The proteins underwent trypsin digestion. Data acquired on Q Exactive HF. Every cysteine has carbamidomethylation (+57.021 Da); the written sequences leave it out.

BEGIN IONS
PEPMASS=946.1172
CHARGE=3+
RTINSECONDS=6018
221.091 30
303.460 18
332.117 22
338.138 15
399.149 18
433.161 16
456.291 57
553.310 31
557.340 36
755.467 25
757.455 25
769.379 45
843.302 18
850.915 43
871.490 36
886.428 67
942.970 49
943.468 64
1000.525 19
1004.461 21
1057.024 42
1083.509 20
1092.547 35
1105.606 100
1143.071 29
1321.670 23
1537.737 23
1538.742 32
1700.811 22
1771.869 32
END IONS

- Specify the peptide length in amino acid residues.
  26 amino acid residues.

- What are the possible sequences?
  GYSDETADIIAYTDDTPHNTVTPIAR - 0.99

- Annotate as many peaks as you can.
  * 221.091 = b2
* 456.291 = y4
* 553.310 = y10++
* 557.340 = y5
* 757.455 = y7
* 769.379 = y14++
* 850.915 = y15++
* 871.490 = y8
* 886.428 = y16++
* 942.970 = y17++
* 943.468 = y17++ isotope
* 1057.024 = y19++
* 1092.547 = y20++
* 1105.606 = y10
* 1143.071 = y21++
* 1321.670 = y12
* 1537.737 = y14
* 1538.742 = y14 isotope
* 1700.811 = y15
* 1771.869 = y16

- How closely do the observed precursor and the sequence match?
  Taking 946.1139 as the calculated m/z, the error equals +3.5 ppm.

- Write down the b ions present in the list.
  b2.